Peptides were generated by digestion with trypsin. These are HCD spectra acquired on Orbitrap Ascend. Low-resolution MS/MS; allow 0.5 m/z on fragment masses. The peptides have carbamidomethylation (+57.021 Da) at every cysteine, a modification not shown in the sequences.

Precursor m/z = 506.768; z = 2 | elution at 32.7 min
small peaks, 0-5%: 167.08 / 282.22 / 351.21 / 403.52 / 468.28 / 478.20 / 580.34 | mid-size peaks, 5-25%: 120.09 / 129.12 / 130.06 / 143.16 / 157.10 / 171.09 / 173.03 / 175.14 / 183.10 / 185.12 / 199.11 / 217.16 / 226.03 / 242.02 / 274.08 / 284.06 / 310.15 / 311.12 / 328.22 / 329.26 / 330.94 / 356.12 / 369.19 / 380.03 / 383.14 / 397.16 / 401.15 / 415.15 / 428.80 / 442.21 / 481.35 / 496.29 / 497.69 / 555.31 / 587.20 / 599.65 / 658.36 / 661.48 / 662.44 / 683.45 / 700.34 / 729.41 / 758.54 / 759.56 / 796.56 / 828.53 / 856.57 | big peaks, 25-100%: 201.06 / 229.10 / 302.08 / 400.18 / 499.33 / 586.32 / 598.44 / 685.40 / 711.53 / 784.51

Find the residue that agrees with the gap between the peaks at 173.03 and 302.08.
The interval measures 129.05 and matches glutamate (E), residue mass 129.04.

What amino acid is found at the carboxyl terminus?
R, arginine.

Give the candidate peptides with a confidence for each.
DGEIVGLSGR(+10) (almost certain)

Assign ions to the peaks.
185.12 y1, 442.21 y4, 499.33 y5, 598.44 y6, 711.53 y7, 173.03 b2, 302.08 b3, 415.15 b4, 828.53 b9, 167.08 y1-H2O, 481.35 y5-H2O, 580.34 y6-H2O, 284.06 b3-H2O, 397.16 b4-H2O, 496.29 b5-H2O, 274.08 a3

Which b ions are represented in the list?
b2, b3, b4 and b9.